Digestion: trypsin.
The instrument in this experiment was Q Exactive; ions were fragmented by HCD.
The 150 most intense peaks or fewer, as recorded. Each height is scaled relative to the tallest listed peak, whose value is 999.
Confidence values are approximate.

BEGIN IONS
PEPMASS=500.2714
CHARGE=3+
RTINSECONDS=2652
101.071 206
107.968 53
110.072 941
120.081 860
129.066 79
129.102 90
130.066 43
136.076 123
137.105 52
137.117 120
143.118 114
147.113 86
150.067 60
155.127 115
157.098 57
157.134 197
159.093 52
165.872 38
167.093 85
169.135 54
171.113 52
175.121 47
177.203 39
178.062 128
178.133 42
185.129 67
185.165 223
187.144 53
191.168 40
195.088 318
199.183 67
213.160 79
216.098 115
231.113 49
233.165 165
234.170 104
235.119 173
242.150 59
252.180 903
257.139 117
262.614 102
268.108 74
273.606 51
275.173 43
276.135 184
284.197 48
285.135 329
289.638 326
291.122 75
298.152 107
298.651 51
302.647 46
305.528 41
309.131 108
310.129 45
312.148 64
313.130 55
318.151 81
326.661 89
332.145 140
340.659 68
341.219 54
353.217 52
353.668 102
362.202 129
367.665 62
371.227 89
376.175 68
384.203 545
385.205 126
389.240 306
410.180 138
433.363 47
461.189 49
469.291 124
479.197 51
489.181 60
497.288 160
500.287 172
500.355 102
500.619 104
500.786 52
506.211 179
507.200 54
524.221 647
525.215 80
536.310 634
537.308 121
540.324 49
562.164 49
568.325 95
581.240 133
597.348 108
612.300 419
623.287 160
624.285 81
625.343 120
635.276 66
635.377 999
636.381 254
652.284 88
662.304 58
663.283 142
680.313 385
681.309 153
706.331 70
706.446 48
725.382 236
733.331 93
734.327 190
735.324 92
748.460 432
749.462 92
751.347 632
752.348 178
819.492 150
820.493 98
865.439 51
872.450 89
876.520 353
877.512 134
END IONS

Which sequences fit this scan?
GHNTNVGAIVFHPK(+8)
Confidence in the match: almost certain
Also possible: -

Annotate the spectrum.
internal GA-CO (101.071); imm(H) (110.072); imm(F) (120.081); internal GA (129.066); internal VG-CO (129.102); y1-H2O (137.117); y1 (155.127); internal VG (157.098); internal AI-CO (157.134); a2 (167.093); internal AI (185.129); internal IV-CO (185.165); b2 (195.088); internal IV (213.160); internal NT (216.098); y2-H2O (234.170); internal HP (235.119); internal GAI (242.150); y2 (252.180); internal FH-CO (257.139); b5 2+ (262.614); internal AIV (284.197); internal FH (285.135); b3-H2O (291.122); b3 (309.131); b6 2+ (312.148); b7-NH3 2+ (332.145); b7 2+ (340.659); internal VGAI (341.219); b8-NH3 2+ (367.665); y3-H2O (371.227); b8 2+ (376.175); internal VFH (384.203); internal VFH M+1 (385.205); y3 (389.240); b4 (410.180); internal IVFH (497.288); b5-H2O (506.211); b5-NH3 (507.200); b5 (524.221); y4 (536.310); b6 (623.287); b6 M+1 (624.285); y5 (635.377); y5 M+1 (636.381); b7-H2O (662.304); b7-NH3 (663.283); b7 (680.313); b8-H2O (733.331); b8-NH3 (734.327); b8-NH3 M+1 (735.324); y6 (748.460); y6 M+1 (749.462); b8 (751.347); b8 M+1 (752.348); y7 (819.492); y7 M+1 (820.493); y8 (876.520)